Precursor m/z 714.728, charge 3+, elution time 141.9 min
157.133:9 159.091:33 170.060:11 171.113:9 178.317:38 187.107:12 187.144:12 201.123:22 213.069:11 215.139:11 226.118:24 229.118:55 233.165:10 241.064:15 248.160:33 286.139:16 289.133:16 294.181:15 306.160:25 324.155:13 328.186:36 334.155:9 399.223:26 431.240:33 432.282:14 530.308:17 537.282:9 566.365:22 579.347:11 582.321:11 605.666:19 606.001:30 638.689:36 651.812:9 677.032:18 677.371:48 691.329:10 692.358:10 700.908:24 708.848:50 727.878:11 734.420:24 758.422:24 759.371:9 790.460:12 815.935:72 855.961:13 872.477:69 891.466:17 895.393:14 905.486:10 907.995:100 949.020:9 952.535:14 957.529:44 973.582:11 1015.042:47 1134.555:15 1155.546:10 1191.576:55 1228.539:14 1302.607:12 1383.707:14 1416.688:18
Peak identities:
ion	m/z
y2 +TK	248.160
y4 +AI	432.282
y10²⁺	579.347
y12²⁺ +KD	700.908
y13²⁺ +D	758.422
y14²⁺ +D	815.935
y15²⁺ +I	872.477
y16²⁺ +A	907.995
y16³⁺	605.666
y17²⁺ +V	957.529
y17³⁺	638.689
y18²⁺ +D	1015.042
y18³⁺	677.032
b2 +ID	229.118
b3 +V	328.186
b4 +A	399.223
b16²⁺	891.466
y17-NH3²⁺	949.020
a2	201.123
internal VA	171.113
internal IT-CO	187.144
internal IT	215.139
internal DVA	286.139
y16³⁺ iso1	606.001
Peptide call: IDVAIDDKDLDRVIEAITK
P(correct): 99%
Mods: none | Chemical formula: C93H160N24O33 | Theoretical neutral mass: 2141.1580 Da | Explained intensity: 51% | Bond coverage: 11 of 18 | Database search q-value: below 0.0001 | Order not fixed by the main ion series: K8-D9, L10-E15, T18-K19
Apparently also in the isolation window: WFNDEKGFGFITPQGGGDDLFVHFK/4 at m/z 715.35, with y2 294.181, b2 334.155, y3 431.240, y4 530.308, y6 790.460, y7 905.486, y10 1134.555, y11 1191.576, b10 1228.539, y13 1416.688

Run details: Proteolysis was carried out with trypsin. Fragmentation mode: HCD.